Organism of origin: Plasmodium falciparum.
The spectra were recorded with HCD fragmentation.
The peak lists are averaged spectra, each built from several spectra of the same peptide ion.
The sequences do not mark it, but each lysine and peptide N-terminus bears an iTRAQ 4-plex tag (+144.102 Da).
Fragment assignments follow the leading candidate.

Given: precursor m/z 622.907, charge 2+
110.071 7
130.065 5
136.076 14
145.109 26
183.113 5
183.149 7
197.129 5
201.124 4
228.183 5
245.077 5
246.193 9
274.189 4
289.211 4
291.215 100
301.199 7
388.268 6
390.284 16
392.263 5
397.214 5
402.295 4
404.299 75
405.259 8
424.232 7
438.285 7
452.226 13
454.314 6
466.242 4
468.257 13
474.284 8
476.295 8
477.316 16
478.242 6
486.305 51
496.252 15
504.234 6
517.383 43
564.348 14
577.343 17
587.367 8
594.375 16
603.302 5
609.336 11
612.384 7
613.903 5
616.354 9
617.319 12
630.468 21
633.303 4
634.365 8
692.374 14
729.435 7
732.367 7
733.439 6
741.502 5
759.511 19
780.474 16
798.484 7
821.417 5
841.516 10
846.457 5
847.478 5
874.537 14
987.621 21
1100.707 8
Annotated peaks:
| m/z | ion |
|---|---|
| 291.22 | y1 |
| 404.30 | y2 |
| 486.31 | b3 |
| 517.38 | y3 |
| 145.11 | intact tag |
| 630.47 | y4 |
| 987.62 | y7 |
| 759.51 | y5 |
| 874.54 | y6 |
| 841.52 | b6 |
| 245.08 | int DE |
| 741.50 | y5-H2O |
| 613.90 | prec-H2O++ |
| 274.19 | y1-NH3 |
Leading candidate: ILDELILK
Chance of being right: 99%
Also possible: -
Calculated monoisotopic mass: 1243.7995 Da
Explained intensity: 49%
Backbone bonds with an ion: 7 of 7